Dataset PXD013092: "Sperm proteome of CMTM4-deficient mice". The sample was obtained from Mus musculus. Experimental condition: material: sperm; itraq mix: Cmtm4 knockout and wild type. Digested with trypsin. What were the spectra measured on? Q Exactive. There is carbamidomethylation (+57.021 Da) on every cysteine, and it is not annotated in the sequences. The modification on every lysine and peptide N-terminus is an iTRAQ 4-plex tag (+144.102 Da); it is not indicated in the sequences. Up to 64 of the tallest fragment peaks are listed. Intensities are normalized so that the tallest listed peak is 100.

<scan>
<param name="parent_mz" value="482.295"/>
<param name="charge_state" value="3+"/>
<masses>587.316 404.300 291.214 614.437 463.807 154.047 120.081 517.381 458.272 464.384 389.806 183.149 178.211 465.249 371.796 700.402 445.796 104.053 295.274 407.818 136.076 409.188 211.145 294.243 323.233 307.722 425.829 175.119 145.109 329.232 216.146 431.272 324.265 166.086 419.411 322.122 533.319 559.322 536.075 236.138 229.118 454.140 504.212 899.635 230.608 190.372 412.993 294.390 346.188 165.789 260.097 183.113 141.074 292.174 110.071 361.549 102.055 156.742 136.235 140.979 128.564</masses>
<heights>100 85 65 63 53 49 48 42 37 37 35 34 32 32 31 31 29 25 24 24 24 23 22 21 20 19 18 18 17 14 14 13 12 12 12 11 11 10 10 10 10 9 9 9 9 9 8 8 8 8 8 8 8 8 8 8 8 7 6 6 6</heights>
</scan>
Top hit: ALEELMPLLK (prob. 99%)
Monoisotopic mass: 1443.8615 Da; Bond coverage: 9 of 9; Observed mass: 1443.863 Da; Order taken from the database: none
Assigned peaks:
291.214,y_1
404.300,y_2
517.381,y_3
614.437,y_4
307.722,y_4++
216.146,b_1
329.232,b_2
458.272,b_3
587.316,b_4
700.402,b_5
559.322,a_4
102.055,imm. E
104.053,imm. M
145.109,whole tag